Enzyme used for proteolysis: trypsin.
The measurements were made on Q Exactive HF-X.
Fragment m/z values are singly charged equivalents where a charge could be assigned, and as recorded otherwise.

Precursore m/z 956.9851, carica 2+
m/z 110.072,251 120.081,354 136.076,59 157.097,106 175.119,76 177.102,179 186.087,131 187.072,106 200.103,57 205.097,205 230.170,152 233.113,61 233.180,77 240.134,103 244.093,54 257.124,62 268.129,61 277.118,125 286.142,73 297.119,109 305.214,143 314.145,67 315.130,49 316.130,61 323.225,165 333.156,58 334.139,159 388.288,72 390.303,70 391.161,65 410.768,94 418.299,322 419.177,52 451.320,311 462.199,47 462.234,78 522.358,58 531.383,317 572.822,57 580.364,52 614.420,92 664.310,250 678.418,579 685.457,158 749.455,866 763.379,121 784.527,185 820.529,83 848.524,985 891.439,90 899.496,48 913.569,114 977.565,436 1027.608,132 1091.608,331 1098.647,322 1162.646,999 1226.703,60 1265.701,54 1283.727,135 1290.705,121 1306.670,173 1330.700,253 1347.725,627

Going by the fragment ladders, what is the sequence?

In neutral form, the 2+ precursor at m/z 956.9851 has a mass of 1911.956 Da.

b ladder from the N-terminus, baseline proton = 1.007:
b1 418.299: +417.292 = L/I with the terminal +304.21
b2 531.383: +113.084 = L/I
b3 678.418: +147.035 = M(+15.99)
b4 749.455: +71.037 = A
b5 848.524: +99.069 = V
b6 977.565: +129.041 = E
b7 1091.608: +114.043 = N
b8 1162.646: +71.038 = A
b9 1290.705: +128.059 = Q
b10 1347.725: +57.020 = G
Spacing between the final b ion and MH+ minus water: 547.23 = a gap of unknown composition

Combined: [+304.2071]-LLM[+15.9949]AVENAQG[547.23]. These steps give only the mass of each gap. L = Leu or Ile.

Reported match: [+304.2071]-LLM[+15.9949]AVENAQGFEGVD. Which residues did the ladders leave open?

547.23: FEGVD, 547.228 by calculation
Whole peptide: calculated 1911.957 Da, measured 1911.956.

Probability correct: 99%
Ions assigned: [(120.08, "immonium F"), (157.10, "internal GV"), (177.10, "internal GF-CO"), (186.09, "internal NA"), (187.07, "internal EG"), (200.10, "internal AQ"), (205.10, "internal GF"), (233.11, "y2"), (244.09, "internal EN"), (257.12, "internal AQG"), (268.13, "internal EGV-H2O"), (277.12, "internal FE"), (286.14, "internal EGV"), (297.12, "internal ENA-H2O"), (305.21, "whole tag"), (314.15, "internal NAQ"), (315.13, "internal ENA"), (316.13, "internal GFE-H2O"), (333.16, "internal QGF"), (334.14, "internal GFE"), (390.30, "a1"), (391.16, "internal GFEG"), (418.30, "b1"), (419.18, "y4"), (462.20, "internal QGFE"), (531.38, "b2"), (614.42, "b3-CH4SO"), (678.42, "b3"), (685.46, "b4-CH4SO"), (749.46, "b4"), (784.53, "b5-CH4SO"), (820.53, "a5"), (848.52, "b5"), (913.57, "b6-CH4SO"), (977.57, "b6"), (1027.61, "b7-CH4SO"), (1091.61, "b7"), (1098.65, "b8-CH4SO"), (1162.65, "b8"), (1226.70, "b9-CH4SO"), (1283.73, "b10-CH4SO"), (1290.71, "b9"), (1330.70, "b10-NH3"), (1347.73, "b10")]